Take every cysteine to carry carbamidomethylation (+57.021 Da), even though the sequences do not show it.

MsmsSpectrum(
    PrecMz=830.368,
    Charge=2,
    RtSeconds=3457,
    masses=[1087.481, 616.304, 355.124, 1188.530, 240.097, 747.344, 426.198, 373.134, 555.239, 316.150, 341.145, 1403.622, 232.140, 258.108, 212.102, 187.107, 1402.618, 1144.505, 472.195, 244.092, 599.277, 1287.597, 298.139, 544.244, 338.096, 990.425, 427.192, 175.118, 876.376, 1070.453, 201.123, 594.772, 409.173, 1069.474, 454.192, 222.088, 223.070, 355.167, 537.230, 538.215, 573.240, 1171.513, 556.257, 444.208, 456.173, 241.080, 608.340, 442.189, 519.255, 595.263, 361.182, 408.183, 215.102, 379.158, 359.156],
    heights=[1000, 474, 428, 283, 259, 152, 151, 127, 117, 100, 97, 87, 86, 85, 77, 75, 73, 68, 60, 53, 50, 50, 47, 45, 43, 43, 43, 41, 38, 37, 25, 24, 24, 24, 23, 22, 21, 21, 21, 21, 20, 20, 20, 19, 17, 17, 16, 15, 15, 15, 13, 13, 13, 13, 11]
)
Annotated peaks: y1 = 175.12, int(DV-CO) = 187.11, int(VT) = 201.12, int(PN) = 212.10, int(DV) = 215.10, y2 = 232.14, b2-H2O = 240.10, b2-NH3 = 241.08, int(QD) = 244.09, b2 = 258.11, int(DVT-H2O) = 298.14, int(DVT) = 316.15, int(PNE) = 341.15, b3-H2O = 355.12, y3 = 361.18, b3 = 373.13, int(TPNE) = 442.19, int(QDVT) = 444.21, b4-H2O = 454.19, y5 = 519.26, y10²⁺ = 544.24, b5-H2O = 555.24, y11²⁺ = 594.77, y6-NH3 = 599.28, y6 = 616.30, y7 = 747.34, y8 = 876.38, y9 = 990.43, y10-H2O = 1069.47, y10-NH3 = 1070.45, y10 = 1087.48, y11-NH3 = 1171.51, y11 = 1188.53, y12 = 1287.60, y13 = 1402.62, y13+i = 1403.62
Peptide matches:
1. EQDVTPNEMPGTEGR | 99%
Modified residues: none
Chemical formula: C66H106N20O28S
Calculated monoisotopic mass: 1658.7206 Da
Protein match: Cupin type-2 domain-containing protein (SPO0876, Q5LV26)
Residues: 161-175
Species: Ruegeria pomeroyi
Order taken from the database: E1-Q2, G11-T12

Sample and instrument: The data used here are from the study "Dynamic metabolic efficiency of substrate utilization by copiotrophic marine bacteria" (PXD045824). The study covers Alteromonas macleodii and Ruegeria pomeroyi DSS-3. Enzymatic digestion was performed using trypsin. MS instrument: Orbitrap Fusion.